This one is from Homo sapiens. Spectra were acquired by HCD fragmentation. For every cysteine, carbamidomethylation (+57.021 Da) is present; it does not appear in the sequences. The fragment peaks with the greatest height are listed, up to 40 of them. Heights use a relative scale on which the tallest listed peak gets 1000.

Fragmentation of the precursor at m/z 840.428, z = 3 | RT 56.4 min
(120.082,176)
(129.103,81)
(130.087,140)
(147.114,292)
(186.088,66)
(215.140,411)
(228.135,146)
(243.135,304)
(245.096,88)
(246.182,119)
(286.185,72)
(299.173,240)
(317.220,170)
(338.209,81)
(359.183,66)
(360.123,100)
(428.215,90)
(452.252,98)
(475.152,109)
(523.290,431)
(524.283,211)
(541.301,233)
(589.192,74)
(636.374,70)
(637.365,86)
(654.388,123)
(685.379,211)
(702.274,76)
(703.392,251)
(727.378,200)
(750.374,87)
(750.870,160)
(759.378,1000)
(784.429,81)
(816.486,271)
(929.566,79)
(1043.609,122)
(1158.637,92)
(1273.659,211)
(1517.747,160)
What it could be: {"ELLNALFSNPM(ox)DDNLICAVKLL": 0.90}
Theoretical neutral mass: 2518.2811 Da | Backbone bonds with an ion: 8 of 21 | Organism: Homo sapiens | Precursor neutral mass: 2518.262 Da | Order not fixed by the main ion series: E1-L2, L3-A5, L6-N9, P10-M11, I16-L22
Matched peaks:
(120.082,176) (imm. F)
(129.103,81) (?)
(130.087,140) (?)
(147.114,292) (?)
(186.088,66) (?)
(215.140,411) (a_2)
(228.135,146) (?)
(243.135,304) (b_2)
(245.096,88) (?)
(246.182,119) (?)
(286.185,72) (?)
(299.173,240) (?)
(317.220,170) (?)
(338.209,81) (b_3-H2O)
(359.183,66) (?)
(360.123,100) (?)
(428.215,90) (?)
(452.252,98) (b_4-H2O)
(475.152,109) (?)
(523.290,431) (b_5-H2O)
(524.283,211) (?)
(541.301,233) (b_5)
(589.192,74) (?)
(636.374,70) (b_6-H2O)
(637.365,86) (?)
(654.388,123) (?)
(685.379,211) (?)
(702.274,76) (?)
(703.392,251) (?)
(727.378,200) (y_13-CH4SO^2+)
(750.374,87) (y_13-H2O^2+)
(750.870,160) (y_13-NH3^2+)
(759.378,1000) (y_13^2+)
(784.429,81) (?)
(816.486,271) (y_7)
(929.566,79) (y_8)
(1043.609,122) (y_9)
(1158.637,92) (y_10)
(1273.659,211) (y_11)
(1517.747,160) (y_13)